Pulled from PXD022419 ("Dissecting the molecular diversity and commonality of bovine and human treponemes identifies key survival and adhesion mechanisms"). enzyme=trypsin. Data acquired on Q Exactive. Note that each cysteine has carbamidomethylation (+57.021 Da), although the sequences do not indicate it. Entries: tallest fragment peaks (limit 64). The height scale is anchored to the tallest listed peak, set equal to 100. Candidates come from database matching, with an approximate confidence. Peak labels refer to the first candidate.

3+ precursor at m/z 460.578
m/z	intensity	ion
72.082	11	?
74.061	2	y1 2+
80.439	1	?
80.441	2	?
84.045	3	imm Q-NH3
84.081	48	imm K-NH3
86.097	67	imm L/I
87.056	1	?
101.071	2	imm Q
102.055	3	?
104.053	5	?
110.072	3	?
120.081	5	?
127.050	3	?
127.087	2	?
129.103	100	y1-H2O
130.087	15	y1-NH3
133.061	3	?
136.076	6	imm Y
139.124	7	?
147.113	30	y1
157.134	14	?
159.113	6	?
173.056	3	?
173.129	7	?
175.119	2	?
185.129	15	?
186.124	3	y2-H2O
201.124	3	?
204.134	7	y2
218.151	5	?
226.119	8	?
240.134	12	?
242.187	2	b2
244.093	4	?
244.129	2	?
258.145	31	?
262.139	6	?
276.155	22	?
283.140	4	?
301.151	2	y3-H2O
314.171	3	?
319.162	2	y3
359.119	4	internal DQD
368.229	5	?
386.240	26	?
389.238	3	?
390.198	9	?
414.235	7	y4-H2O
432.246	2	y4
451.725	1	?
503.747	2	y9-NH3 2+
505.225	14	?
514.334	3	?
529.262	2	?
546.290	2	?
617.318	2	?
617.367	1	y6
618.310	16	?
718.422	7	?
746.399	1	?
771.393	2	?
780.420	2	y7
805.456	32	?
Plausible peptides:
1. LKDQDYGKIDGK (0.99)
Modifications: none
Calculated monoisotopic mass: 1378.7092 Da
Explained intensity: 49%
Cleavages seen: 7 of 11
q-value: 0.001
Order not fixed by the main ion series: L1-K2, D3-D5, G7-K8